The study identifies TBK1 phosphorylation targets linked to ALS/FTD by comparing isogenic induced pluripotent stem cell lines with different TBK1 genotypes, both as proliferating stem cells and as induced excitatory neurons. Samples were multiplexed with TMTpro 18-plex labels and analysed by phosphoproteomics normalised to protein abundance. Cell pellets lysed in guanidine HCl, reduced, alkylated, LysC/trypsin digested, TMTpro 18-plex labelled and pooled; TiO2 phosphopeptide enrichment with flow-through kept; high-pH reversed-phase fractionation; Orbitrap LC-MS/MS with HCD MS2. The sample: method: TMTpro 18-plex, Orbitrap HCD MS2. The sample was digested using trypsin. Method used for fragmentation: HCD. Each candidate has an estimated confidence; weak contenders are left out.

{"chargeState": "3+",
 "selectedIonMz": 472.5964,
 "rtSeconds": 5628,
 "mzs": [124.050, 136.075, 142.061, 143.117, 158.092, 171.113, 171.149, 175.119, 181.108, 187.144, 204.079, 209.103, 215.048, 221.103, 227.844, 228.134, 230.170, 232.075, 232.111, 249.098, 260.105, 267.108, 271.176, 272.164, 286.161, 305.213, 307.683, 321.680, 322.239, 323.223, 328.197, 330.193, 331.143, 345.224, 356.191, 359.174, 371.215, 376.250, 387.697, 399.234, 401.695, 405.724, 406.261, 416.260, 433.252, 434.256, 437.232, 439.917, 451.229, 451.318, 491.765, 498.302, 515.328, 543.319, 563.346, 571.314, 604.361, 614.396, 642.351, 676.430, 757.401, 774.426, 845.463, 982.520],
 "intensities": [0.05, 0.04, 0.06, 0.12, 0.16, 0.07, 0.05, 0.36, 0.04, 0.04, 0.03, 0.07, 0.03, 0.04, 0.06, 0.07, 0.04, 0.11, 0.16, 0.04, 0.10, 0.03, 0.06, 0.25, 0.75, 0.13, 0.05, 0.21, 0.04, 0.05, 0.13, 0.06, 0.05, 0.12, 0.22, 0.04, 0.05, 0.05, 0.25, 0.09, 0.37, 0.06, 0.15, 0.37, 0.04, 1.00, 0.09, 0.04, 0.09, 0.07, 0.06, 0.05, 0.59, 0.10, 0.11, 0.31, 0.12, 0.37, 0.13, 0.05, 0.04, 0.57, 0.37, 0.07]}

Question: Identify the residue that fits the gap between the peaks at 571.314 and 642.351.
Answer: The gap is 71.037, which matches alanine (A), residue mass 71.037.

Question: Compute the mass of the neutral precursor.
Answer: Mass (neutral) 1414.767 Da, computed as (m/z − 1.00728) × 3.

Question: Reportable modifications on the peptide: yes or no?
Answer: Yes. To be listed: a TMTpro tag on the N-terminus and carbamidomethylation on C4.

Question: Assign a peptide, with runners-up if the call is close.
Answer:
- [+304.2071]-EHAC[+57.0215]VVAGLR [very strong, 99%]

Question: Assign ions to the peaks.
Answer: int(VA-CO) at 143.117, y1-NH3 at 158.092, int(VA) at 171.113, y1 at 175.119, int(HA-CO) at 181.108, int(AC[+57.0215]-CO) at 204.079, int(HA) at 209.103, int(VAG) at 228.134, int(AC[+57.0215]) at 232.075, int(C[+57.0215]V-CO) at 232.111, int(C[+57.0215]V) at 260.105, y2-NH3 at 271.176, b2++ at 286.161, tag ion at 305.213, b3++ at 321.680, y3-NH3 at 328.197, int(AC[+57.0215]V) at 331.143, y3 at 345.224, int(C[+57.0215]VV) at 359.174, y4-NH3 at 399.234, b4++ at 401.695, a1 at 406.261, y4 at 416.260, b1 at 434.256, b5++ at 451.229, y9++ at 491.765, y5-NH3 at 498.302, y5 at 515.328, a2 at 543.319, b2 at 571.314, y6 at 614.396, b3 at 642.351, y7-NH3 at 757.401, y7 at 774.426, y8 at 845.463, y9 at 982.520

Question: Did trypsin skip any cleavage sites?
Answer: None present.